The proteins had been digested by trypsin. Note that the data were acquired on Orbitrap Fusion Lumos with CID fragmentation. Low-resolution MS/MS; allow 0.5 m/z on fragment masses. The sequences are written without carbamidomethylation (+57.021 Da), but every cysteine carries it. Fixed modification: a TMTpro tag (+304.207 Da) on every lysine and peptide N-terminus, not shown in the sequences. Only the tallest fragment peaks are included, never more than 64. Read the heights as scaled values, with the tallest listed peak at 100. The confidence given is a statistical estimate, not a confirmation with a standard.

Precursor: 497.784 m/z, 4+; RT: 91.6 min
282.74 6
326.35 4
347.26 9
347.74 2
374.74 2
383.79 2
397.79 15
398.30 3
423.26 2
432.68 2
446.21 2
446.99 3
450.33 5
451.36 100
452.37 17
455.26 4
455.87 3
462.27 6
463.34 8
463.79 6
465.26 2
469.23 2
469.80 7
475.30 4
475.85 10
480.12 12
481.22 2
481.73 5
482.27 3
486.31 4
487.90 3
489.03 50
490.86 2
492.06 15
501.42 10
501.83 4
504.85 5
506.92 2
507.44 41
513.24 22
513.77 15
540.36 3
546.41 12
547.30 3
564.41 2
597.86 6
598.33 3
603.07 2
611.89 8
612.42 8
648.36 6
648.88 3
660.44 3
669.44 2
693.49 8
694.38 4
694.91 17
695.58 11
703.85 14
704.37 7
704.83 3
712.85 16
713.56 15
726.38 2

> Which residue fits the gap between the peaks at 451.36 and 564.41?
They sit 113.05 apart, and that matches leucine or isoleucine (L/I) (residue mass 113.08).

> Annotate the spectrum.
y1 451.36 | y1 13C 452.37 | b2 475.30 | b3 546.41 | b3 13C 547.30 | y2 564.41 | b4 693.49 | b4 13C 694.38 | b11-H2O^2 703.85 | b11^2 or y10-H2O^2 712.85

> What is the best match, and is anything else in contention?
GLAFTDVDVDSIK (confident, 99%)

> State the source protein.
Fibronectin (FN1, P02751), residues 1728 to 1740.